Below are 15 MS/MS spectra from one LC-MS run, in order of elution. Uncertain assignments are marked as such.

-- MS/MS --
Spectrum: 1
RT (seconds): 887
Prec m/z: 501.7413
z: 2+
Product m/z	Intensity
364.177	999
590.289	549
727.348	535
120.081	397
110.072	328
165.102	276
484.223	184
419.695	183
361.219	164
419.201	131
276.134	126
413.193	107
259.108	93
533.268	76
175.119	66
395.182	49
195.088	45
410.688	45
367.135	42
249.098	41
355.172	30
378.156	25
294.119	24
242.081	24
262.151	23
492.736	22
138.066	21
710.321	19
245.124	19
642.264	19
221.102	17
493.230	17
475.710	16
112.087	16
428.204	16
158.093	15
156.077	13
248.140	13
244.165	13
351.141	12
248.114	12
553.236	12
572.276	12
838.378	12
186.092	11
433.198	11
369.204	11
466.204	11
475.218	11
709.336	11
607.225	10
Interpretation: FQHGGDVSR 0.99
Ion assignments: 110.072 (immonium H), 112.087 (immonium R-NH3), 120.081 (immonium F), 158.093 (y1-NH3), 175.119 (y1), 195.088 (internal-HG), 245.124 (y2-NH3), 248.140 (a2), 259.108 (b2-NH3), 262.151 (y2), 276.134 (b2), 355.172 (y7-H2O++), 361.219 (y3), 364.177 (y7++), 367.135 (internal-HGGD), 395.182 (b3-H2O), 413.193 (b3), 419.201 (y8-H2O++), 419.695 (y8-NH3++), 428.204 (y8++), 492.736 (precursor-H2O++), 493.230 (precursor-NH3++), 533.268 (y5), 572.276 (y6-H2O), 590.289 (y6), 642.264 (b6), 709.336 (y7-H2O), 710.321 (y7-NH3), 727.348 (y7), 838.378 (y8-NH3)

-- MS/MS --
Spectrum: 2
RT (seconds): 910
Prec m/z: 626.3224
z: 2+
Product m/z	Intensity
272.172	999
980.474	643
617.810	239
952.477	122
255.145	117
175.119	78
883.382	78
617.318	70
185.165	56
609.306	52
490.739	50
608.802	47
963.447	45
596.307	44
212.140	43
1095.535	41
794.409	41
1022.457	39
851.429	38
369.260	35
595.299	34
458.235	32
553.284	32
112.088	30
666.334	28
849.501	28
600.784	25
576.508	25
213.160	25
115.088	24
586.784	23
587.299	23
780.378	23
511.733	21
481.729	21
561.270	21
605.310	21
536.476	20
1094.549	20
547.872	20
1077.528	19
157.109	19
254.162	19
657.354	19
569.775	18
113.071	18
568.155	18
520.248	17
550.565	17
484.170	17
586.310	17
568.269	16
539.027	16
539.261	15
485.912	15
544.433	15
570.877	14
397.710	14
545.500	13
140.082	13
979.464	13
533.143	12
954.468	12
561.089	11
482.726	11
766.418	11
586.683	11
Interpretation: LVRCNAHGEPR 0.90
Ion assignments: 112.088 (immonium R-NH3), 157.109 (y1-H2O), 175.119 (y1), 185.165 (a2), 213.160 (b2), 254.162 (y2-H2O), 255.145 (y2-NH3), 272.172 (y2), 369.260 (b3), 397.710 (b7++), 458.235 (y4), 481.729 (b9-H2O++), 490.739 (b9++), 511.733 (y9-NH3++), 520.248 (y9++), 539.261 (b10++), 561.270 (y10-NH3++), 569.775 (y10++), 586.310 (b5), 595.299 (y5), 617.318 (precursor-H2O++), 617.810 (precursor-NH3++), 657.354 (b6), 666.334 (y6), 766.418 (a7), 780.378 (y7), 794.409 (b7), 851.429 (b8), 883.382 (y8), 952.477 (a9), 963.447 (b9-NH3), 980.474 (b9), 1022.457 (y9-NH3), 1077.528 (b10)

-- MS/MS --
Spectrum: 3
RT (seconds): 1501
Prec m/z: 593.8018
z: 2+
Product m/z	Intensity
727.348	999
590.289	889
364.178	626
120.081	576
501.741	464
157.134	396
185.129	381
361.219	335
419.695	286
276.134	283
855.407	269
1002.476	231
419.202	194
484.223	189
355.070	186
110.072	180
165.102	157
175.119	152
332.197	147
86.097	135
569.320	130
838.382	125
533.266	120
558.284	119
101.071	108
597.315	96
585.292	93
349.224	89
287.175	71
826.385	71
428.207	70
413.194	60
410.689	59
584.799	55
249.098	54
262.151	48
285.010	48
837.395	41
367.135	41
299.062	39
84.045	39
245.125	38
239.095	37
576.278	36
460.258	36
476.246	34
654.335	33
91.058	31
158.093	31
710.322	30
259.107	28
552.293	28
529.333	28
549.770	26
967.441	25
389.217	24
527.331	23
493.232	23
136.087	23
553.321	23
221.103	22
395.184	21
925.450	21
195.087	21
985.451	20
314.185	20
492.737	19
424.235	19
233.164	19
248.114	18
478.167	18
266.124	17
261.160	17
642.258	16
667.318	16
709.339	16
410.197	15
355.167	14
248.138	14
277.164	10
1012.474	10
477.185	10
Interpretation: ALFQHGGDVSR 0.99
Ion assignments: 84.045 (immonium Q-NH3), 86.097 (immonium L/I), 101.071 (immonium Q), 110.072 (immonium H), 120.081 (immonium F), 157.134 (a2), 158.093 (y1-NH3), 175.119 (y1), 185.129 (b2), 195.087 (internal-HG), 233.164 (internal-LF-CO), 245.125 (y2-NH3), 248.138 (internal-FQ-CO), 261.160 (internal-LF), 262.151 (y2), 266.124 (internal-QH), 276.134 (internal-FQ), 314.185 (b3-H2O), 332.197 (b3), 361.219 (y3), 364.178 (y7++), 367.135 (internal-HGGD), 389.217 (internal-LFQ), 413.194 (internal-FQH), 419.202 (y8-H2O++), 419.695 (y8-NH3++), 428.207 (y8++), 460.258 (b4), 476.246 (y4), 492.737 (y9-H2O++), 493.232 (y9-NH3++), 501.741 (y9++), 533.266 (y5), 549.770 (y10-NH3++), 558.284 (y10++), 569.320 (a5), 584.799 (precursor-H2O++), 585.292 (precursor-NH3++), 590.289 (y6), 597.315 (b5), 654.335 (b6), 709.339 (y7-H2O), 710.322 (y7-NH3), 727.348 (y7), 826.385 (b8), 837.395 (y8-H2O), 838.382 (y8-NH3), 855.407 (y8), 925.450 (b9), 985.451 (y9-NH3), 1002.476 (y9)

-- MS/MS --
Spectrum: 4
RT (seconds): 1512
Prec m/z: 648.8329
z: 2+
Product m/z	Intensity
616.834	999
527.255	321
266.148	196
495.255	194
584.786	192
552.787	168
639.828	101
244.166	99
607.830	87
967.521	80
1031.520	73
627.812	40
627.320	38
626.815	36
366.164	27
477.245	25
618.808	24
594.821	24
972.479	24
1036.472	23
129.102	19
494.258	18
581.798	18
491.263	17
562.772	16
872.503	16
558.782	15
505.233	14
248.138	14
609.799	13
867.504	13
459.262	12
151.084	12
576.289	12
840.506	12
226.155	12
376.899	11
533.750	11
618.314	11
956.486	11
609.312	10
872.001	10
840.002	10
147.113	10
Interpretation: not identified

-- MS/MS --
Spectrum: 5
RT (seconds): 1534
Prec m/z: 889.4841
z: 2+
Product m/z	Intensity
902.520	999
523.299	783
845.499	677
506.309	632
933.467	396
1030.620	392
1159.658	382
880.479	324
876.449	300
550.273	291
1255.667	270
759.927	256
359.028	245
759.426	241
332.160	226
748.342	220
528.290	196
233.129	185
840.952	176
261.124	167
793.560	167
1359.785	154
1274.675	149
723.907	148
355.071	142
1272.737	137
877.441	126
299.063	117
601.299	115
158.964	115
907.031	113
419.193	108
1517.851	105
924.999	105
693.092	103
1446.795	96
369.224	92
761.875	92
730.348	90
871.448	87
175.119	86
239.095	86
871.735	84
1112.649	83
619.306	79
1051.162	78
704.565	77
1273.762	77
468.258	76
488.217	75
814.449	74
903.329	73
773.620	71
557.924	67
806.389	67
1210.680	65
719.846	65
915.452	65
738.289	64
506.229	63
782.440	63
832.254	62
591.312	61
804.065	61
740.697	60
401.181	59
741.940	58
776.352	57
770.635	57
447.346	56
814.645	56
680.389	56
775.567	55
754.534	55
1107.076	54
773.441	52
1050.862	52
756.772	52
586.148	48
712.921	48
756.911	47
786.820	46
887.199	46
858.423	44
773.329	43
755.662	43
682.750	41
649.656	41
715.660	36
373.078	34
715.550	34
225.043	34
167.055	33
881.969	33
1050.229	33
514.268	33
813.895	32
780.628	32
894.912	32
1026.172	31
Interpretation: PYASSLEKGPPKPGPPR 0.99
Ion assignments: 175.119 (y1), 233.129 (a2), 261.124 (b2), 332.160 (b3), 369.224 (y3), 401.181 (b4-H2O), 419.193 (b4), 488.217 (b5-H2O), 506.229 (b5), 523.299 (y5), 591.312 (a6), 601.299 (b6-H2O), 619.306 (b6), 680.389 (y13++), 723.907 (y14++), 730.348 (b7-H2O), 759.426 (y15++), 759.927 (y15++ isotope), 840.952 (y16++), 845.499 (y8), 876.449 (b8), 880.479 (precursor-H2O++), 902.520 (y9), 915.452 (b9-H2O), 933.467 (b9), 1030.620 (y10), 1159.658 (y11), 1255.667 (b12), 1272.737 (y12), 1359.785 (y13), 1446.795 (y14), 1517.851 (y15)

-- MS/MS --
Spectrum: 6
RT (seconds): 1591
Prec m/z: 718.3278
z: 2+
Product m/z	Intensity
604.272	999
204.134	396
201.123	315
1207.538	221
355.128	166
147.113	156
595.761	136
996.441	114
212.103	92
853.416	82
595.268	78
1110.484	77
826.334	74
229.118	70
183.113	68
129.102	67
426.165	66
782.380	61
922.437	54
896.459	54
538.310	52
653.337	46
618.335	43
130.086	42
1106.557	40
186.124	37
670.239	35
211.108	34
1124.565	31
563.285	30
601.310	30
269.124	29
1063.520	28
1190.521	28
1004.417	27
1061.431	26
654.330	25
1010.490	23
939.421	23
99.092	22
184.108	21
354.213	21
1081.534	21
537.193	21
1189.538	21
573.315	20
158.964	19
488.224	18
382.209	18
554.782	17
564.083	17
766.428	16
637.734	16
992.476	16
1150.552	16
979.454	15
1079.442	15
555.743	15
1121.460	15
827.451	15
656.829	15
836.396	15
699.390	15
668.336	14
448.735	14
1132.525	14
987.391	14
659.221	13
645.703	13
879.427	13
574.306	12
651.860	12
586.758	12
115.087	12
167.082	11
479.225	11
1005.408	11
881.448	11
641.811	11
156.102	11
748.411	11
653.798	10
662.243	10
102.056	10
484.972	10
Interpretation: EVPNGLRDEAC[+47.9847]GK 0.40
Ion assignments: 102.056 (a1), 129.102 (y1-H2O), 130.086 (y1-NH3), 147.113 (y1), 184.108 (internal-PN-CO), 186.124 (y2-H2O), 201.123 (a2), 204.134 (y2), 211.108 (b2-H2O), 212.103 (internal-PN), 229.118 (b2), 269.124 (internal-PNG), 355.128 (y3), 382.209 (internal-PNGL), 426.165 (y4), 479.225 (b5-H2O), 537.193 (y5-H2O), 538.310 (internal-PNGLR), 555.743 (y10++), 595.268 (y11-H2O++), 595.761 (y11-NH3++), 604.272 (y11++), 653.337 (internal-PNGLRD), 670.239 (y6), 748.411 (b7-H2O), 766.428 (b7), 826.334 (y7), 881.448 (b8), 939.421 (y8), 992.476 (b9-H2O), 996.441 (y9), 1010.490 (b9), 1063.520 (b10-H2O), 1081.534 (b10), 1110.484 (y10), 1189.538 (y11-H2O), 1190.521 (y11-NH3), 1207.538 (y11)

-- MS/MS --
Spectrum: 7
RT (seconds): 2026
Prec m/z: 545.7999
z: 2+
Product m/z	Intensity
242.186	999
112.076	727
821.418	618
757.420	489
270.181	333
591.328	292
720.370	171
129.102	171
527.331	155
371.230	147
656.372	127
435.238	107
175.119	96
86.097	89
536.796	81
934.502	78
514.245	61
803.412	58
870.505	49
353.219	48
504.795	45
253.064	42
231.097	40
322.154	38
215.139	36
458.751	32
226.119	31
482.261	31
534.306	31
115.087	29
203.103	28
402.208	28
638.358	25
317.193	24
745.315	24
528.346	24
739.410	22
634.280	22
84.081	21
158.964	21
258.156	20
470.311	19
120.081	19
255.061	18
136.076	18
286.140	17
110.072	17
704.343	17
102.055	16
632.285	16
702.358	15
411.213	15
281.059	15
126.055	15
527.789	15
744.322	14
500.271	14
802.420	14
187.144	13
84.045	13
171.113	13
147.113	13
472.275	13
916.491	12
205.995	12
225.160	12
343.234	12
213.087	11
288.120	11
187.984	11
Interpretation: K(fo)LTEGVLM(ox)R 0.90
Ion assignments: 84.045 (immonium E-H2O), 86.097 (immonium L/I), 102.055 (immonium E), 129.102 (a1), 175.119 (y1), 187.144 (internal-LT-CO), 203.103 (internal-TE-CO), 213.087 (internal-TE-H2O), 215.139 (internal-LT), 231.097 (internal-TE), 242.186 (a2), 258.156 (y2-CH4SO), 270.181 (b2), 286.140 (internal-EGV), 288.120 (internal-TEG), 322.154 (y2), 343.234 (a3), 353.219 (b3-H2O), 371.230 (b3), 402.208 (y7-H2O++), 411.213 (y7++), 435.238 (y3), 470.311 (y4-CH4SO), 472.275 (a4), 482.261 (b4-H2O), 500.271 (b4), 527.331 (y5-CH4SO), 534.306 (y4), 536.796 (precursor-H2O++), 591.328 (y5), 656.372 (y6-CH4SO), 702.358 (y6-H2O), 720.370 (y6), 757.420 (y7-CH4SO), 803.412 (y7-H2O), 821.418 (y7), 870.505 (y8-CH4SO), 934.502 (y8)

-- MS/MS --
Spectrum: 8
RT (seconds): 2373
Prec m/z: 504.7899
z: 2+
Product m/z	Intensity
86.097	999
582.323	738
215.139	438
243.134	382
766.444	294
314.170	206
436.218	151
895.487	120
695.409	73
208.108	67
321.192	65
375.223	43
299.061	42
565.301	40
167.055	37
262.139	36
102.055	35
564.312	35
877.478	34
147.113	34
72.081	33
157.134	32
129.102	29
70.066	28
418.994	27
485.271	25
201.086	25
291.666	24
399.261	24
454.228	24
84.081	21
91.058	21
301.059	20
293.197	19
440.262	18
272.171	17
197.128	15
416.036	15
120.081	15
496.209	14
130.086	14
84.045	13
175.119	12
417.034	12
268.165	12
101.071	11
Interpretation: no peptide assigned

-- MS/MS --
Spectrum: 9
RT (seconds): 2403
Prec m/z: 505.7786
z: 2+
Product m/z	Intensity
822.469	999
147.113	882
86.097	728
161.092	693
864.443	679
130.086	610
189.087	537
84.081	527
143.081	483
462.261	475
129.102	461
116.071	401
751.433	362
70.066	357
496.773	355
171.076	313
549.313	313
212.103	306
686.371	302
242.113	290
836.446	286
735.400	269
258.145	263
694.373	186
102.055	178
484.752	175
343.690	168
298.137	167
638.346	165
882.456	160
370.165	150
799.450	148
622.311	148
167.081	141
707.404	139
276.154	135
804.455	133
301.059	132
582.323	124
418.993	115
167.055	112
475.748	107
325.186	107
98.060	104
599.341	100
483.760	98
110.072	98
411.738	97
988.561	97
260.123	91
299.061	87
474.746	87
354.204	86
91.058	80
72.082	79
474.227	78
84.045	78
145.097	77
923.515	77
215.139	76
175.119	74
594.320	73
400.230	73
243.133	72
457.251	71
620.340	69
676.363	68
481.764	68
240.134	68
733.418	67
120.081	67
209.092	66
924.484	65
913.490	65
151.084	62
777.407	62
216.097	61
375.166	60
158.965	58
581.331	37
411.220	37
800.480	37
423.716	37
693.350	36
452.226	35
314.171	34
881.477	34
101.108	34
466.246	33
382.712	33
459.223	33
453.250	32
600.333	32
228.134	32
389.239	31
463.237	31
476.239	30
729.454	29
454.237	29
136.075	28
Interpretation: KEAVATLEK and a sodium ion in place of a proton (+21.982 Da), position not fixed by the fragments 0.90
Ion assignments: 72.082 (immonium V), 84.045 (immonium E-H2O), 84.081 (immonium K-NH3), 86.097 (immonium L/I), 101.108 (a1), 102.055 (immonium E), 129.102 (y1-H2O), 130.086 (y1-NH3), 147.113 (y1), 240.134 (b2-H2O), 258.145 (b2), 298.137 (y2), 411.220 (y3), 423.716 (b8-H2O++), 496.773 (precursor-H2O++), 582.323 (b6-H2O), 600.333 (b6), 735.400 (y7-H2O), 836.446 (a8), 864.443 (b8), 882.456 (y8)

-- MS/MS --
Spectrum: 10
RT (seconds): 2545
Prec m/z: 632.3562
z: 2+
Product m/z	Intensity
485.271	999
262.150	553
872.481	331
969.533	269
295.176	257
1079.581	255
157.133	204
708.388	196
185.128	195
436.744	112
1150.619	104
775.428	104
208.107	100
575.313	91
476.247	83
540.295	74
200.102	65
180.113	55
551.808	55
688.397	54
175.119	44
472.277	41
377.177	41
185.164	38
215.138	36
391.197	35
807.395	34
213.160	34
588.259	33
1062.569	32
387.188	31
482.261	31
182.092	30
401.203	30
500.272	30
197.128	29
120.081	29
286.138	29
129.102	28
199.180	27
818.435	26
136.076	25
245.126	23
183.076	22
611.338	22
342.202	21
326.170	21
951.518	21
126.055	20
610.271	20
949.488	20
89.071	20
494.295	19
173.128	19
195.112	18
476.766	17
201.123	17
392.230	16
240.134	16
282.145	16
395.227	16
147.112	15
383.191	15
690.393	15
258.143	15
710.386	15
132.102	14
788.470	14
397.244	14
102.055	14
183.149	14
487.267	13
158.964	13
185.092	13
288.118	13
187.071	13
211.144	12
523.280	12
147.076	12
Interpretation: not identified

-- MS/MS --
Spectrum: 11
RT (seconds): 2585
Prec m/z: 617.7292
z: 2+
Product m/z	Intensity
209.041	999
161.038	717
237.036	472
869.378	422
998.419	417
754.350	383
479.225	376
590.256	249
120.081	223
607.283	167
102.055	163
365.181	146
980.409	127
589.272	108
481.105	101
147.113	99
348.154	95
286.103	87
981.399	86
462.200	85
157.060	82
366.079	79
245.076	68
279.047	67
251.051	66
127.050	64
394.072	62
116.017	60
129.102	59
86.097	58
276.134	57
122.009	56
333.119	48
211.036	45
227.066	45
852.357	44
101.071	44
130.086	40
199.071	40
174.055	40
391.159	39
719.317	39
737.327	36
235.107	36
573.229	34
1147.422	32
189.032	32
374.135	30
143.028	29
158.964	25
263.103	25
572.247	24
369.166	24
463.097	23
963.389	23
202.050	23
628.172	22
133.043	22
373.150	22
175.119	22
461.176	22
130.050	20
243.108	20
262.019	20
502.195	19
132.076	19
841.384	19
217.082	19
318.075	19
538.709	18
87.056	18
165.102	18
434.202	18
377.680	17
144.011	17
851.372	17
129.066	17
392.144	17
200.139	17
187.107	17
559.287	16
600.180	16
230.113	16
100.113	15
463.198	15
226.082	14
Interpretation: SC[+45.9877]EDFQNW[+31.9898]K 0.40
Ion assignments: 87.056 (immonium N), 101.071 (immonium Q), 102.055 (immonium E), 120.081 (immonium F), 129.102 (y1-H2O), 130.086 (y1-NH3), 147.113 (y1), 209.041 (a2), 217.082 (internal-ED-CO), 227.066 (internal-ED-H2O), 235.107 (internal-DF-CO), 237.036 (b2), 243.108 (internal-QN), 245.076 (internal-ED), 251.051 (internal-C[+45.9877]E-CO), 263.103 (internal-DF), 276.134 (internal-FQ), 279.047 (internal-C[+45.9877]E), 333.119 (internal-NW[+31.9898]), 348.154 (y2-NH3), 365.181 (y2), 366.079 (b3), 369.166 (y5-NH3++), 374.135 (internal-EDF-H2O), 377.680 (y5++), 391.159 (internal-DFQ), 392.144 (internal-EDF), 394.072 (internal-C[+45.9877]ED), 461.176 (internal-QNW[+31.9898]), 462.200 (y3-NH3), 463.097 (b4-H2O), 479.225 (y3), 481.105 (b4), 589.272 (y4-H2O), 590.256 (y4-NH3), 600.180 (a5), 607.283 (y4), 628.172 (b5), 737.327 (y5-NH3), 754.350 (y5), 851.372 (y6-H2O), 852.357 (y6-NH3), 869.378 (y6), 980.409 (y7-H2O), 981.399 (y7-NH3), 998.419 (y7), 1147.422 (y8)

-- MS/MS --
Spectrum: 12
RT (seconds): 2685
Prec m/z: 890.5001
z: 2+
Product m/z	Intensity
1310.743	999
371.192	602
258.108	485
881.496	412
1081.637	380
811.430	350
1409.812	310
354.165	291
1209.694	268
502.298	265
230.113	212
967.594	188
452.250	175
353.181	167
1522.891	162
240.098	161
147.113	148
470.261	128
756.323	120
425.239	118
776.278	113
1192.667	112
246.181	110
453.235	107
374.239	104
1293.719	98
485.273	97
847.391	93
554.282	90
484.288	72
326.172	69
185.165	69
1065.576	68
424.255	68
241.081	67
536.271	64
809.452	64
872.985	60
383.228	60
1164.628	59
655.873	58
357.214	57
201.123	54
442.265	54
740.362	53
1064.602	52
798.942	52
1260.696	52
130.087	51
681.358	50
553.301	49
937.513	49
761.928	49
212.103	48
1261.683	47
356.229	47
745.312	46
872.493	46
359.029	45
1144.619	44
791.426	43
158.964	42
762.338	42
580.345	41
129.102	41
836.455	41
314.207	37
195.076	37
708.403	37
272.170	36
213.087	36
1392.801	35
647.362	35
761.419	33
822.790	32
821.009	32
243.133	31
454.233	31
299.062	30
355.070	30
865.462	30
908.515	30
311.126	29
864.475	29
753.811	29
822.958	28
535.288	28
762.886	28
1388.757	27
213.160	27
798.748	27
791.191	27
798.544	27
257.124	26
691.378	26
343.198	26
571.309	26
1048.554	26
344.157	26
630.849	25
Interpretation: QELVTQNE(-h2o)LLKQQVK 0.50
Ion assignments: 129.102 (y1-H2O), 130.087 (y1-NH3), 147.113 (y1), 185.165 (internal-LV-CO), 201.123 (internal-VT), 213.160 (internal-LV), 230.113 (a2), 240.098 (b2-H2O), 241.081 (b2-NH3), 243.133 (internal-EL), 246.181 (y2), 257.124 (internal-QQ), 258.108 (b2), 314.207 (internal-LVT), 343.198 (a3), 344.157 (internal-TQN), 353.181 (b3-H2O), 354.165 (b3-NH3), 356.229 (y3-H2O), 357.214 (y3-NH3), 371.192 (b3), 374.239 (y3), 442.265 (a4), 452.250 (b4-H2O), 453.235 (b4-NH3), 470.261 (b4), 484.288 (y4-H2O), 485.273 (y4-NH3), 502.298 (y4), 553.301 (b5-H2O), 554.282 (b5-NH3), 571.309 (b5), 630.849 (b11-H2O++), 647.362 (y11-NH3++), 655.873 (y11++), 681.358 (b6-H2O), 881.496 (precursor-H2O++), 967.594 (y8), 1064.602 (y9-NH3), 1081.637 (y9), 1192.667 (y10-NH3), 1209.694 (y10), 1260.696 (b11-H2O), 1261.683 (b11-NH3), 1293.719 (y11-NH3), 1310.743 (y11), 1388.757 (b12-H2O), 1409.812 (y12), 1522.891 (y13)

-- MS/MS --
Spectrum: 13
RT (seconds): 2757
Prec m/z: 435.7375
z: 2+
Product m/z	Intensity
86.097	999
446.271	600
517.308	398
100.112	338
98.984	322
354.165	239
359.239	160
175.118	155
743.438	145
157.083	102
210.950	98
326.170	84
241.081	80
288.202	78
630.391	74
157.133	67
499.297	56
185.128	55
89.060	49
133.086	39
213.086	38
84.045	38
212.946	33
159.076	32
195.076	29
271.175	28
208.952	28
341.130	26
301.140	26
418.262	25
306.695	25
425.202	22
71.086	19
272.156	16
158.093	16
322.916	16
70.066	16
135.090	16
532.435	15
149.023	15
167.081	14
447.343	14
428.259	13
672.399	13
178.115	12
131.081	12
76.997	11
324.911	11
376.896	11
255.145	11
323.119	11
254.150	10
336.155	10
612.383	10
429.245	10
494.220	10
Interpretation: EE(-h2o)LASALR 0.45 / E(-h2o)ELASALR 0.45
Ion assignments for the leading candidate: 84.045 (immonium E-H2O), 86.097 (immonium L/I), 131.081 (internal-AS-CO), 157.133 (internal-LA-CO), 158.093 (y1-NH3), 159.076 (internal-AS), 175.118 (y1), 185.128 (internal-LA), 213.086 (a2), 241.081 (b2), 271.175 (y2-NH3), 288.202 (y2), 306.695 (y6-H2O++), 326.170 (a3), 336.155 (b3-H2O), 354.165 (b3), 359.239 (y3), 425.202 (b4), 428.259 (y4-H2O), 429.245 (y4-NH3), 446.271 (y4), 494.220 (b5-H2O), 499.297 (y5-H2O), 517.308 (y5), 612.383 (y6-H2O), 630.391 (y6)

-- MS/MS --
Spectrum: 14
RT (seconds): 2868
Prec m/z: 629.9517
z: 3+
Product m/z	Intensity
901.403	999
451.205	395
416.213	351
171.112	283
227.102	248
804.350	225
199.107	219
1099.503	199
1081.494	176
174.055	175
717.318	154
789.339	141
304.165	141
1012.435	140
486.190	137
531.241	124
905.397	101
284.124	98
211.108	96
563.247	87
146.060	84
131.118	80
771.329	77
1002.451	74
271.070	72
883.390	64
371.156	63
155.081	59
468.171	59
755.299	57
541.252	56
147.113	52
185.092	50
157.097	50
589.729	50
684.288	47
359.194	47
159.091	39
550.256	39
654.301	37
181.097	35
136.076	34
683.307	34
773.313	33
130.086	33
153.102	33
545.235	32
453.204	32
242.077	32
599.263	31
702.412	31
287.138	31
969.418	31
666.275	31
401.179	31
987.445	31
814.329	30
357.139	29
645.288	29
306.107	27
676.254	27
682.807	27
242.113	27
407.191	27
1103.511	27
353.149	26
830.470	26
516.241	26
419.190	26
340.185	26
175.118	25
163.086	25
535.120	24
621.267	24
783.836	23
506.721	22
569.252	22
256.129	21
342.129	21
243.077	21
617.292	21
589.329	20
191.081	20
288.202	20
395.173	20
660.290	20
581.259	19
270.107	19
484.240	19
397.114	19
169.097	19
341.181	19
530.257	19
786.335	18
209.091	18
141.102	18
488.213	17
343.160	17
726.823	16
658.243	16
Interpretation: LW(kyn)DSGPEPTPSWDGPDK 0.90
Ion assignments: 130.086 (y1-NH3), 147.113 (y1), 155.081 (internal-GP), 157.097 (internal-PS-CO), 159.091 (immonium W), 171.112 (internal-PT-CO), 181.097 (internal-PT-H2O), 185.092 (internal-PS), 199.107 (internal-PT), 209.091 (internal-PE-H2O), 227.102 (internal-PE), 242.113 (internal-SGP), 270.107 (internal-DGP), 284.124 (internal-GPE), 304.165 (b2), 306.107 (internal-W(kyn)D), 341.181 (y3-H2O), 357.139 (internal-DSGP), 359.194 (y3), 371.156 (internal-SGPE), 401.179 (b3-H2O), 416.213 (y4), 419.190 (b3), 451.205 (y8++), 488.213 (b4-H2O), 531.241 (y5), 541.252 (y10-H2O++), 545.235 (b5-H2O), 550.256 (y10++), 563.247 (b5), 654.301 (y12-H2O++), 682.807 (y13-H2O++), 683.307 (y13-H2O++ isotope), 717.318 (y6), 726.823 (y14-NH3++), 771.329 (b7-H2O), 783.836 (y15-H2O++), 786.335 (y7-H2O), 789.339 (b7), 804.350 (y7), 883.390 (y8-H2O), 901.403 (y8), 987.445 (b9), 1002.451 (y9), 1081.494 (y10-H2O), 1099.503 (y10)

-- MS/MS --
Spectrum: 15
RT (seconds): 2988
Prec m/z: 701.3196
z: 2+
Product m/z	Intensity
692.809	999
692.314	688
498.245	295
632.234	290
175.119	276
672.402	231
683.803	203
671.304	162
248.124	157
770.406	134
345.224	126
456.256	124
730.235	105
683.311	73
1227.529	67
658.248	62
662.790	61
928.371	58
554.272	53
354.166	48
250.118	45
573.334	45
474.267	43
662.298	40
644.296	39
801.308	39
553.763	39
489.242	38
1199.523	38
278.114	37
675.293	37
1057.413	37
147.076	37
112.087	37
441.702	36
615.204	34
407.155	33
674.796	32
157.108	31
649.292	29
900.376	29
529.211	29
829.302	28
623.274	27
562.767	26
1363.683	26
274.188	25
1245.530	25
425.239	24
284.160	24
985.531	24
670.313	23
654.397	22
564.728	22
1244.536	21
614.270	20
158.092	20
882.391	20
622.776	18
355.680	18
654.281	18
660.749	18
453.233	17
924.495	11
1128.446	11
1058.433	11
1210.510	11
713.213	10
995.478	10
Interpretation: NYELGDVVEAVR with a calcium ion in place of two protons (+37.947 Da); the site is not settled 0.90
Ion assignments: 112.087 (immonium R-NH3), 157.108 (y1-H2O), 158.092 (y1-NH3), 175.119 (y1), 250.118 (a2), 274.188 (y2), 278.114 (b2), 345.224 (y3), 407.155 (b3), 441.702 (y8++), 456.256 (y4-H2O), 474.267 (y4), 489.242 (y9-H2O++), 498.245 (y9++), 553.763 (y10-H2O++), 562.767 (y10++), 573.334 (y5), 644.296 (y11++), 654.397 (y6-H2O), 672.402 (y6), 692.314 (precursor-H2O++), 692.809 (precursor-NH3++), 713.213 (b6-NH3), 730.235 (b6), 801.308 (a7), 829.302 (b7), 882.391 (y8), 900.376 (a8), 928.371 (b8), 995.478 (y9), 1057.413 (b9), 1128.446 (b10), 1199.523 (a11), 1227.529 (b11)

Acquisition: The analysed material came from Homo sapiens. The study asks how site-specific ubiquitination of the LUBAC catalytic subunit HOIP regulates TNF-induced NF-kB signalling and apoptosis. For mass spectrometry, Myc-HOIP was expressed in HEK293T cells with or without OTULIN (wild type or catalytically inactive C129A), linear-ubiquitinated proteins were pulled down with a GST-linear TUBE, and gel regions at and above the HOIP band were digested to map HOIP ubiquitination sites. Sample conditions: strain: HEK293T; material: cells; extract: GST-linear TUBE pulldown, in-gel tryptic digest. Proteins were cut into peptides with trypsin. These are HCD spectra acquired on Q Exactive.